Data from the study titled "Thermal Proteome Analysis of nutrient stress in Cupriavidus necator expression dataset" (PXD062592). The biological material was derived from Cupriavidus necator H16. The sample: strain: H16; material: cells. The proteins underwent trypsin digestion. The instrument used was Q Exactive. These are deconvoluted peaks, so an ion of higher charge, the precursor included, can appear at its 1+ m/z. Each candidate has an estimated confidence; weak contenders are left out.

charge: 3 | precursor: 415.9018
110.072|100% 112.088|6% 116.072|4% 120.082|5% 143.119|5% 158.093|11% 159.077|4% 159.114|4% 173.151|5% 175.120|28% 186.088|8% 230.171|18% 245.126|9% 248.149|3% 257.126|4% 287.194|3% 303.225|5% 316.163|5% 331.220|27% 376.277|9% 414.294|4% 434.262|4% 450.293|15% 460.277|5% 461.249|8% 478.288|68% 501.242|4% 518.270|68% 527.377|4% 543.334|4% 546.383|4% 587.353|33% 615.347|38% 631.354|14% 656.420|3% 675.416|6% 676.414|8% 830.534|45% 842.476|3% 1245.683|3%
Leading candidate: [+229.1629]-TFHIGGAASR
Estimated confidence: 0.99
Other possibilities: none found
Mods: a TMT 6/10/11-plex tag on the N-terminus
Elemental formula: C52[13C]4H89N16[15N]O15
Precursor mass error: +0.6 ppm
Intensity explained: 80%
Cleavages seen: 7 of 9
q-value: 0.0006
Taxon: Cupriavidus necator
Order not fixed by the main ion series: A7-S9
Peak identities: 110.072 = immonium H; 112.088 = immonium R-NH3; 120.082 = immonium F; 158.093 = y1-NH3; 159.077 = internal-AS; 175.120 = y1; 186.088 = internal-GGA; 230.171 = intact tag; 245.126 = y2-NH3; 257.126 = internal-GGAA; 303.225 = a1; 316.163 = y3-NH3; 331.220 = b1; 450.293 = a2; 460.277 = b2-H2O; 461.249 = y5; 478.288 = b2; 501.242 = y6-NH3; 518.270 = y6; 587.353 = a3; 615.347 = b3; 631.354 = y7; 842.476 = b6